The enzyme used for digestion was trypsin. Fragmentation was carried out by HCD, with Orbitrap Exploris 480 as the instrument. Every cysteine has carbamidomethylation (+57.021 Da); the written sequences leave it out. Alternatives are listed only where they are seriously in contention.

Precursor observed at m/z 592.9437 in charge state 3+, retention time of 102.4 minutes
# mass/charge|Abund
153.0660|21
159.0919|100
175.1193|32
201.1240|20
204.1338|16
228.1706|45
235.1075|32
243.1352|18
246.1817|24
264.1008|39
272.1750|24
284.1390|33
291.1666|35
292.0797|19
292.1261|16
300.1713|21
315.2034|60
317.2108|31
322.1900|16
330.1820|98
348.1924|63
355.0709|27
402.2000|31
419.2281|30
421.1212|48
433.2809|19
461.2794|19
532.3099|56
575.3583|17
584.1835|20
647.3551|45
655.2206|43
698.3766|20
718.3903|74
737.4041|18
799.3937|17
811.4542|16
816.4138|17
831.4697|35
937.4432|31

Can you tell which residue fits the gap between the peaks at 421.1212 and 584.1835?
Here the gap is 163.0623, a match for tyrosine (Y) with its residue mass of 163.0633.

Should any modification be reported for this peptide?
No, none.

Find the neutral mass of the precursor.
M = (m/z − 1.00728) × 3 = 1775.809 Da.

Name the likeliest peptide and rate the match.
CMEYAYQLWLQGSK
Conf.: secure

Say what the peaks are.
imm W at 159.0919, y3 at 291.1666, b2 at 292.0797, y4-17 at 402.2000, y4 at 419.2281, b3 at 421.1212, y5 at 532.3099, b4 at 584.1835, b5 at 655.2206, y6 at 718.3903, y7 at 831.4697